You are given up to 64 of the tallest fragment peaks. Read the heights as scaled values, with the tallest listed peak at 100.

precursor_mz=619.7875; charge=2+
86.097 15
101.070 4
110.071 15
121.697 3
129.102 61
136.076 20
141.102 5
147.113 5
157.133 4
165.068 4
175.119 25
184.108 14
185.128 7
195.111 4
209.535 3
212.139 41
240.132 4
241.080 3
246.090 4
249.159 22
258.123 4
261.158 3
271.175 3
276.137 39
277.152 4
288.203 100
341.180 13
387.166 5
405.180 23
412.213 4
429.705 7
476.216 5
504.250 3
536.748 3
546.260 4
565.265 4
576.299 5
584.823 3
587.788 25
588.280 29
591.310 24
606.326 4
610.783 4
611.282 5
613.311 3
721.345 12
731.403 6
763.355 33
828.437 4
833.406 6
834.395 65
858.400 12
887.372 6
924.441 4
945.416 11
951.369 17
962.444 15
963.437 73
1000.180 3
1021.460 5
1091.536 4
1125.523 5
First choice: M[Oxidation]KEAGDTSDLR - 99%
Modified residues: oxidation on M1 | Calculated monoisotopic mass: 1237.5609 Da | Precursor mass error: -0.3 ppm | Observed mass: 1237.560 Da
Peak annotations:
86.097 15 immonium L/I
101.070 4 ?
110.071 15 ?
121.697 3 ?
129.102 61 ?
136.076 20 ?
141.102 5 ?
147.113 5 ?
157.133 4 ?
165.068 4 ?
175.119 25 y1
184.108 14 ?
185.128 7 ?
195.111 4 ?
209.535 3 ?
212.139 41 b2-CH4SO
240.132 4 ?
241.080 3 ?
246.090 4 ?
249.159 22 ?
258.123 4 b2-H2O
261.158 3 ?
271.175 3 y2-NH3
276.137 39 b2
277.152 4 ?
288.203 100 y2
341.180 13 b3-CH4SO
387.166 5 b3-H2O
405.180 23 b3
412.213 4 ?
429.705 7 ?
476.216 5 b4
504.250 3 ?
536.748 3 ?
546.260 4 ?
565.265 4 ?
576.299 5 ?
584.823 3 ?
587.788 25 precursor-CH4SO^2+
588.280 29 ?
591.310 24 y5
606.326 4 ?
610.783 4 precursor-H2O^2+
611.282 5 precursor-H2O^2+ isotope
613.311 3 ?
721.345 12 ?
731.403 6 ?
763.355 33 y7
828.437 4 ?
833.406 6 ?
834.395 65 y8
858.400 12 ?
887.372 6 b9-CH4SO
924.441 4 ?
945.416 11 ?
951.369 17 b9
962.444 15 ?
963.437 73 y9
1000.180 3 ?
1021.460 5 ?
1091.536 4 y10
1125.523 5 ?

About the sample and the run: The proteins had been digested by trypsin.